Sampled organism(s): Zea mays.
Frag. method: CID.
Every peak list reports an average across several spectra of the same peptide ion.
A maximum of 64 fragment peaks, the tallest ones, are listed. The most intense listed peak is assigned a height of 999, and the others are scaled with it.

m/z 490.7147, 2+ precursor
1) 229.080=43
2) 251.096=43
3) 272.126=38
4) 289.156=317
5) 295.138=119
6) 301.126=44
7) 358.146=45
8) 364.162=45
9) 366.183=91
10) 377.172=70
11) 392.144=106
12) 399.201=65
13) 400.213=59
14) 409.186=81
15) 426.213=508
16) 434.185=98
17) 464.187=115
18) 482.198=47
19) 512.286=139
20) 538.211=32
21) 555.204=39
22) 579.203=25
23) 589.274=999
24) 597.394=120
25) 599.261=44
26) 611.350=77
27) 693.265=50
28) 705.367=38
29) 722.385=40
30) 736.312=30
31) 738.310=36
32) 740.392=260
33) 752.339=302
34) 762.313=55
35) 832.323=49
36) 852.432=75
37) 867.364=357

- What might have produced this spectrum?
  [+42.0106]-ADYYHGGR, 99%

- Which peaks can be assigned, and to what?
  589.27 y(5), 426.21 y(4), 867.36 y(7), 289.16 y(3), 752.34 y(6), 295.14 y(5) 2+, 464.19 internal YYH, 392.14 b(3), 434.19 y(7) 2+, 409.19 y(4)-NH3, 482.20 prec-NH3 2+, 358.15 internal YHG, 301.13 internal YH, 229.08 b(2), 555.20 b(4), 272.13 y(3)-NH3

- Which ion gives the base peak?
  The signal at m/z 589.274 corresponds to y(5), namely the last 5 residues (YHGGR), charge 1+.

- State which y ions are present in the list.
  y3, y4, y5, y6 and y7.

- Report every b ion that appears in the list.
  b2, b3 and b4.